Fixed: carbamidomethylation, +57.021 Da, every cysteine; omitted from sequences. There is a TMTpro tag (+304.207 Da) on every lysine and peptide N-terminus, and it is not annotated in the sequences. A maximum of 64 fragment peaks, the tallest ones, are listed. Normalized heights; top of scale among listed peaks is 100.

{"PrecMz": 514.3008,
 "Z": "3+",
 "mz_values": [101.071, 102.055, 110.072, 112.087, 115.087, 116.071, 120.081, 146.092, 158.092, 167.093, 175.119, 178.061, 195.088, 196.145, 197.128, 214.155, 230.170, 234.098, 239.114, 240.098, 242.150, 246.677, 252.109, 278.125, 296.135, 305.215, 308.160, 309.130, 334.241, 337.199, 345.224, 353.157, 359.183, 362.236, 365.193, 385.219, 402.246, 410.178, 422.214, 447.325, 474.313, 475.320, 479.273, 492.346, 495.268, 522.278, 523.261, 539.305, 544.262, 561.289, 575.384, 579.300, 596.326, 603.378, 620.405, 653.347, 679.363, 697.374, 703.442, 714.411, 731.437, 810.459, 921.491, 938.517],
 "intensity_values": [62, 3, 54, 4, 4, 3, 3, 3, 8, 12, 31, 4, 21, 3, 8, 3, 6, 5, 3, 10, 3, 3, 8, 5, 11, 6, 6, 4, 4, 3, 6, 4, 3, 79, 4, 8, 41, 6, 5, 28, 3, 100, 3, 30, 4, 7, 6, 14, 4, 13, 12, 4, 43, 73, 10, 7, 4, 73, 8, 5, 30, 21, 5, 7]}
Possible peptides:
1) GLQQITGHGGLR - very high
Modifications: only the fixed ones
Elemental formula: C60[13C]7H114N20[15N]2O19
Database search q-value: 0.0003
Source protein: NADH dehydrogenase [ubiquinone] 1 alpha subcomplex subunit 12 (NDUFA12, Q9UI09)
Position in protein: 10-21
Taxon: Homo sapiens
Precursor neutral mass: 1539.881 Da
Stretches of unproven order: G10-L11
Peak annotations: y1 at 175.119 | y3 at 345.224 | y4 at 402.246 | y5 at 539.305 | y6 at 596.326 | y7 at 697.374 | y8 at 810.459 | y9 at 938.517 | b1 at 362.236 | b2 at 475.320 | b3 at 603.378 | b4 at 731.437 | y1-NH3 at 158.092 | y4-NH3 at 385.219 | y5-NH3 at 522.278 | y6-NH3 at 579.300 | y7-H2O at 679.363 | y9-NH3 at 921.491 | b4-NH3 at 714.411 | a1 at 334.241 | a2 at 447.325 | a3 at 575.384 | a4 at 703.442 | GH-CO internal at 167.093 | GH internal at 195.088 | LQ-CO internal at 214.155 | LQ internal at 242.150 | GHG internal at 252.109 | TGH-H2O internal at 278.125 | TGH internal at 296.135 | GHGG internal at 309.130 | TGHG internal at 353.157 | HGGL internal at 365.193 | imm Q at 101.071 | imm H at 110.072 | imm R-NH3 at 112.087 | cleaved tag at 305.215

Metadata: The material is from Homo sapiens. The study profiled the effects of 46 drugs and 8 tool compounds with different levels of liver-injury concern on the secretome of HepaRG hepatocyte-like cells, using TMT-based proteomics. Intracellular thermal proteome profiling was used to link dysregulated mechanisms to extracellular markers. Sample details: strain: HepaRG. Cleaved with trypsin.